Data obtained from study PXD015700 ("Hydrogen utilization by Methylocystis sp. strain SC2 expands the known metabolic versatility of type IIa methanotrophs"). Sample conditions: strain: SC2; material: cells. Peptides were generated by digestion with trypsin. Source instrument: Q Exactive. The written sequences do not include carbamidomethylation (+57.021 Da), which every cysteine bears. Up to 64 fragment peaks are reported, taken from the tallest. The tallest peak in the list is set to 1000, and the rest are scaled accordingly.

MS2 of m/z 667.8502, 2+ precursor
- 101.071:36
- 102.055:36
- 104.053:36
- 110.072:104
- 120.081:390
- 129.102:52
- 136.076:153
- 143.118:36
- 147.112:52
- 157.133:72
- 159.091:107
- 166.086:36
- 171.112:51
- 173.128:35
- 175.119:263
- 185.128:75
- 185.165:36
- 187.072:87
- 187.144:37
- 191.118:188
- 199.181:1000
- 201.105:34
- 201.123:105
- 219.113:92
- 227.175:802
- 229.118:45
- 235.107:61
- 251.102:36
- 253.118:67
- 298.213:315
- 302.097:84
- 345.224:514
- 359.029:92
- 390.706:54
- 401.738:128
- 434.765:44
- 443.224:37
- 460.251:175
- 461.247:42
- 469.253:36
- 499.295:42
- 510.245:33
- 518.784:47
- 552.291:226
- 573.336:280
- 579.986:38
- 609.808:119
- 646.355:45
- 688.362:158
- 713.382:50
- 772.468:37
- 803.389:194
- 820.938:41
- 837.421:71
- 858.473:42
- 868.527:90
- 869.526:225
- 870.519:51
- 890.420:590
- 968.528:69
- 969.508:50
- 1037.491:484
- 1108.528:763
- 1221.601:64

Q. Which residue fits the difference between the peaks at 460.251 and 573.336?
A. The residue matching the gap of 113.085 is leucine or isoleucine (L/I), residue mass 113.084.

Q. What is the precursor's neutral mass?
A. 1333.686 Da; that is (m/z − 1.00728) times 2.

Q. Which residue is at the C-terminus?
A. Arginine (R).

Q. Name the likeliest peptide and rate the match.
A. LLAFSDDLDGLR
Probability: 99%

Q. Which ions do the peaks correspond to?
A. 199.181 -> a2, 227.175 -> b2, 1108.528 -> y10, 890.420 -> y8, 345.224 -> y3, 1037.491 -> y9, 120.081 -> Imm-F, 298.213 -> b3, 573.336 -> y5, 175.119 -> y1, 803.389 -> y7, 191.118 -> internal AF-28, 460.251 -> y4, 688.362 -> y6, 201.123 -> internal DL-28, 219.113 -> internal AF, 185.128 -> internal LA, 157.133 -> internal LA-28, 1221.601 -> y11, 235.107 -> internal FS, 171.112 -> internal GL, 229.118 -> internal DL, 443.224 -> y4-17, 143.118 -> internal GL-28, 510.245 -> y9-18^2+

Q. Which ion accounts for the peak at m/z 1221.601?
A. m/z 1221.601 is identified as y11, representing the last 11 residues (LAFSDDLDGLR), charge 1+.

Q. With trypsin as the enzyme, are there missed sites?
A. No.